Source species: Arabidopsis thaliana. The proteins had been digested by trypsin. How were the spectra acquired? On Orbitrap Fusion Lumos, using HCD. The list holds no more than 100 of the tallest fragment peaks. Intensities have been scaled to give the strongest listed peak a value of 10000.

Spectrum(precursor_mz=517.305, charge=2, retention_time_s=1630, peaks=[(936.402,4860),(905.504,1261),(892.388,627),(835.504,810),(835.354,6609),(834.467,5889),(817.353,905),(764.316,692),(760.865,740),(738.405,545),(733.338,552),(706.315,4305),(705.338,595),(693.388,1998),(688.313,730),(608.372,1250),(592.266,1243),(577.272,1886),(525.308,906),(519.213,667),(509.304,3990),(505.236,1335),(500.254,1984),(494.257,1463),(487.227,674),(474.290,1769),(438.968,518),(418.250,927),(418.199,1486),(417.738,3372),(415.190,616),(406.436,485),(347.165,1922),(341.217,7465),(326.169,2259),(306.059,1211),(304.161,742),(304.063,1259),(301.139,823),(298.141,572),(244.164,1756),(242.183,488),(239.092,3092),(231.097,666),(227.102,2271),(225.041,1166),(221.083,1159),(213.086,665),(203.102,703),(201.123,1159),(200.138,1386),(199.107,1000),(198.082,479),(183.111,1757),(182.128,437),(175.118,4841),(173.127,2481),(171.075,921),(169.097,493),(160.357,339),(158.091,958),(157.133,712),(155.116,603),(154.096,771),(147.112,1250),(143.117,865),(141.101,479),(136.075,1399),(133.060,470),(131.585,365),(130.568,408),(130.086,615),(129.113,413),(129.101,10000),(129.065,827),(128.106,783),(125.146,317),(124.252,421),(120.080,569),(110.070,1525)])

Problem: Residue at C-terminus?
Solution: The residue is lysine (K).

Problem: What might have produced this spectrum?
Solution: KAPEVPAPPK
Confidence: 0.99
Also possible: nothing close

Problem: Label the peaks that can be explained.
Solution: {"y1 +K": 147.11, "y2 +P": 244.16, "y3 +P": 341.22, "y5 +PA": 509.30, "y6 +V": 608.37, "y8 +PE": 834.47, "y8^2": 417.74, "y9 +A": 905.50, "b2 +KA": 200.14, "b7": 693.39, "y1-18": 129.10, "y1-17": 130.09, "b2-18": 182.13, "b2-17": 183.11, "int PEV": 326.17, "int PEVPA": 494.26}
Likely interfering peptide: VTEEC[Carbamidomethyl]LER, charge 2, m/z 518.24; its peaks: y1 175.12, b2 201.12, y2 304.16, y4 577.27, y5 706.32, y6 835.35, y7 936.40